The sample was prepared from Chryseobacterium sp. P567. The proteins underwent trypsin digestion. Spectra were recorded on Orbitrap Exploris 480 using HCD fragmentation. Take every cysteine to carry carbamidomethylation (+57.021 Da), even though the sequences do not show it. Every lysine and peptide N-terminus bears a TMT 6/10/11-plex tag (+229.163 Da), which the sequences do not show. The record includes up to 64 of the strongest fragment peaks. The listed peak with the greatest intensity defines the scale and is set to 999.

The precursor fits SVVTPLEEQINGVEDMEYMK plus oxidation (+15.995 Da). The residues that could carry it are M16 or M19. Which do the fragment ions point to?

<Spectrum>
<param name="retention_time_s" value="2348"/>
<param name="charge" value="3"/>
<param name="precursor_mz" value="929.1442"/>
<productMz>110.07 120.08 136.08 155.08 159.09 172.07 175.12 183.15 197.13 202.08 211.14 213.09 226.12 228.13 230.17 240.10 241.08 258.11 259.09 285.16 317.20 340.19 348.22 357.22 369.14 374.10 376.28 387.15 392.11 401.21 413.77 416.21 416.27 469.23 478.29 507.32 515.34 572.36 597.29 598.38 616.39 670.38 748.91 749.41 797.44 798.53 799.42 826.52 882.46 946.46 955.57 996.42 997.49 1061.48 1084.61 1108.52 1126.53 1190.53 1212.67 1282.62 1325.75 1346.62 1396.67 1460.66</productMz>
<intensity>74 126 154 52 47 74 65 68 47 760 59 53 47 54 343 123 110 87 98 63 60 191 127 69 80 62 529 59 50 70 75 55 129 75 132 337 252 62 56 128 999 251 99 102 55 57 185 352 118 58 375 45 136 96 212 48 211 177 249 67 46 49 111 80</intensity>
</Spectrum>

SVVTPLEEQINGVEDM(ox)EYMK, modified at M16. Looking at y2 at 507.32, y3 at 670.38 and y4 at 799.42, the match is with M16, not with M19.

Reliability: probable
Peaks accounted for:
136.08	Y immonium
172.07	internal NG
183.15	internal PL-CO
211.14	internal PL
228.13	internal IN
230.17	intact tag
240.10	internal EQ-H2O
241.08	internal EE-H2O
258.11	internal EQ
259.09	internal EE
285.16	internal ING
317.20	b1
340.19	internal PLE
369.14	internal EEQ-H2O
374.10	internal EDM(ox)-H2O
376.28	y1
387.15	internal EEQ
392.11	internal EDM(ox)
416.27	b2
469.23	internal PLEE
507.32	y2
515.34	b3
597.29	internal PLEEQ
598.38	b4-H2O
616.39	b4
670.38	y3
798.53	a6
799.42	y4
826.52	b6
882.46	y5-CH4SO
946.46	y5
955.57	b7
1061.48	y6
1084.61	b8
1126.53	y7-CH4SO
1190.53	y7
1212.67	b9
1282.62	y9-CH4SO
1325.75	b10
1346.62	y9
1396.67	y10-CH4SO
1460.66	y10